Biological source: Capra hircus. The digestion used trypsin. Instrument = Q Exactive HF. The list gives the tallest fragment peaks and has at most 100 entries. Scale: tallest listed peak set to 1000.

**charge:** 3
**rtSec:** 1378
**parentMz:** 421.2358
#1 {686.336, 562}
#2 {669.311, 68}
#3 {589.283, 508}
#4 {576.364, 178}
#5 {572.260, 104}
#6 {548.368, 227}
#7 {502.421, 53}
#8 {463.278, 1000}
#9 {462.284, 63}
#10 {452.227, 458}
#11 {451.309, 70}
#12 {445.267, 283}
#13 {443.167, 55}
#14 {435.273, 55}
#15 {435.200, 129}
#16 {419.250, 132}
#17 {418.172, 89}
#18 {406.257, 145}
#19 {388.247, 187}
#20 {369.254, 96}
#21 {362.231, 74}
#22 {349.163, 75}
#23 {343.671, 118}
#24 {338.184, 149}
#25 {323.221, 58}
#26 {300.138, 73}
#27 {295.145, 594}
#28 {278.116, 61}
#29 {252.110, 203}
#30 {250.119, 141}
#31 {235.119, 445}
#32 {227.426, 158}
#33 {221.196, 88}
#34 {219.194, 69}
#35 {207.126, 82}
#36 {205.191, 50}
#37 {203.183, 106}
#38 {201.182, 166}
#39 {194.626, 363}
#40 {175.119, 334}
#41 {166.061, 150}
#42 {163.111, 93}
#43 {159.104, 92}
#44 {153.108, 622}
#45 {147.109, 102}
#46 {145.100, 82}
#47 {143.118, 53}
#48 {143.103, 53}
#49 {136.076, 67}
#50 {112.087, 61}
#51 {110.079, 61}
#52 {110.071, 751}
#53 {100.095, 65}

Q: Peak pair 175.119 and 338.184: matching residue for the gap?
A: Subtraction gives 163.065, which matches the residue mass of tyrosine (Y) (163.063).

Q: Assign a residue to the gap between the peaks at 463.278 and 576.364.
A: Peak-to-peak difference 113.086; matches leucine or isoleucine (L/I), residue mass 113.084.

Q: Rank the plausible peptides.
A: [+304.2054]-TGLPHNYR (confidence 0.99)

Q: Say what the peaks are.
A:
- y1, 175.119
- y2, 338.184
- y3, 452.227
- y4, 589.283
- y4++, 295.145
- y5, 686.336
- y5++, 343.671
- b1, 406.257
- b2, 463.278
- b3, 576.364
- y3-NH3, 435.200
- y4-NH3, 572.260
- y5-NH3, 669.311
- b2-H2O, 445.267
- a3, 548.368
- int. PH-CO, 207.126
- int. PH, 235.119
- int. HN, 252.110
- int. PHN, 349.163
- imm H, 110.071
- imm R-NH3, 112.087
- imm Y, 136.076

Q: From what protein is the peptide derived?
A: Interferon-induced, double-stranded RNA-activated protein kinase (EIF2AK2, A0A452EV64), residues 33 to 40.

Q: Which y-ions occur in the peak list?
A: y1, y2, y3, y4 and y5.

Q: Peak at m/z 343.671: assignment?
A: m/z 343.671 corresponds to y5++, i.e. the last 5 residues (PHNYR), charge 2+.

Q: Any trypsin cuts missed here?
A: None were missed.